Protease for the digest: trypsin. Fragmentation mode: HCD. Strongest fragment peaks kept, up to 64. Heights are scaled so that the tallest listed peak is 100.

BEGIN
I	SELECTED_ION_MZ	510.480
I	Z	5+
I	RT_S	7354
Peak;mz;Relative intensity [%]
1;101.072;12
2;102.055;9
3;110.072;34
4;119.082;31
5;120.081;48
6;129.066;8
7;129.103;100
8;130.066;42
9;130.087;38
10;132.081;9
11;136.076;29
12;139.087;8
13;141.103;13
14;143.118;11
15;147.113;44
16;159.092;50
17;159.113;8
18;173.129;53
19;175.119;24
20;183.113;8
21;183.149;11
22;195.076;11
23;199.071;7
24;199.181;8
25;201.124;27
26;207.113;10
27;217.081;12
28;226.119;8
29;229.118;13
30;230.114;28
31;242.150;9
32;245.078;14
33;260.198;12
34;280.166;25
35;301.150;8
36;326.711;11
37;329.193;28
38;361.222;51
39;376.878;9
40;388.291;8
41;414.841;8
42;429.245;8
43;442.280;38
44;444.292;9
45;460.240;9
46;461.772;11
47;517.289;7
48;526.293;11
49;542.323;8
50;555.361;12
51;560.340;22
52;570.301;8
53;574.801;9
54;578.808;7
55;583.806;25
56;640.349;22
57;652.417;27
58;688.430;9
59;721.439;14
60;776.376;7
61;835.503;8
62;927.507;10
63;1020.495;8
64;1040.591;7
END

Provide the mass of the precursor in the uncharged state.
First m/z − 1.00728, then × 5: 2547.364 Da.

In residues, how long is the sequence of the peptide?
The peptide has 21 residues.

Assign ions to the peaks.
immonium Q 101.072; immonium E 102.055; immonium F 120.081; y(1)-H2O 129.103; y(1)-NH3 130.087; y(1) 147.113; immonium W 159.092; b(2) 230.114; y(2) 260.198; b(5) 2+ 301.150; y(3) 388.291; int(KGDK) 429.245; y(8) 2+ 461.772; y(9)-H2O 2+ 517.289; y(9) 2+ 526.293; y(5)-H2O 542.323; y(5) 560.340; b(9)-NH3 2+ 570.301; y(10)-H2O 2+ 574.801; b(9) 2+ 578.808; y(10) 2+ 583.806; y(11) 2+ 640.349; y(6) 688.430; y(7) 835.503

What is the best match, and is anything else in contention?
TQNKEKLQWLLDESFKGDKIK - 99%

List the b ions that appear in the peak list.
b2, b5 and b9.

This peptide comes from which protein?
Endoplasmic reticulum aminopeptidase 1 (ERAP1, Q9NZ08), residues 808 to 828.